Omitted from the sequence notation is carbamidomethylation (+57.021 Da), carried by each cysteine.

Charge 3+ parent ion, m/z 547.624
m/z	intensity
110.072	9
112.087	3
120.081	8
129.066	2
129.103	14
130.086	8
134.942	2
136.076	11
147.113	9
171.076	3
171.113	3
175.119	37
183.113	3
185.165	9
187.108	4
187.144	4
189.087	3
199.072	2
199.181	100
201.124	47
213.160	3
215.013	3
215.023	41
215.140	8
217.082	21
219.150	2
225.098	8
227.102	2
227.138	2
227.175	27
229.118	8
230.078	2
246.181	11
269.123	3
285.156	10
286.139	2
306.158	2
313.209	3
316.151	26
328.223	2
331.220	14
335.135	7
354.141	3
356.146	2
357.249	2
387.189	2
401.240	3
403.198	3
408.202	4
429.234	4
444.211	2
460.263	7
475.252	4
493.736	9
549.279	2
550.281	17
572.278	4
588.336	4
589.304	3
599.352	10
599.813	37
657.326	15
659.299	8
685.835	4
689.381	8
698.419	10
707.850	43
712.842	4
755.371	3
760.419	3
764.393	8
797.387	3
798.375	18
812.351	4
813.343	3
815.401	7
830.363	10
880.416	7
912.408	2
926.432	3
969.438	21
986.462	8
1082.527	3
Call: IITDVIGNPEEERR (confident)
Modifications: none | Chemical formula: C69H117N21O25 | Calculated mass: 1639.8529 Da | Explained intensity: 61% | Cleavages seen: 11 of 13 | Protein: SWI/SNF-related matrix-associated actin-dependent regulator of chromatin subfamily D member 2 (SMARCD2, Q92925) | Position in protein: 481-494 | Taxon: Homo sapiens | Neutral mass: 1639.850 Da
Fragment ions: 175.119: y1, 331.220: y2, 460.263: y3, 589.304: y4, 815.401: y6, 408.202: y6^2+, 986.462: y8, 493.736: y8^2+, 550.281: y9^2+, 599.813: y10^2+, 657.326: y11^2+, 707.850: y12^2+, 764.393: y13^2+, 227.175: b2, 328.223: b3, 313.209: y2-H2O, 572.278: y4-NH3, 797.387: y6-H2O, 798.375: y6-NH3, 969.438: y8-NH3, 1082.527: y9-NH3, 199.181: a2, 171.113: internal IG, 185.165: internal VI-CO, 187.144: internal IT-CO, 189.087: internal TD-CO, 199.072: internal TD-H2O, 213.160: internal VI, 215.140: internal IT, 217.082: internal TD, 227.102: internal PE, 269.123: internal GNP, 285.156: internal IGN, 316.151: internal TDV, 356.146: internal PEE, 429.234: internal ITDV, 112.087: imm R-NH3

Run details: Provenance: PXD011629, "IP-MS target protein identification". The protease used was trypsin. Precursor fragmentation: HCD.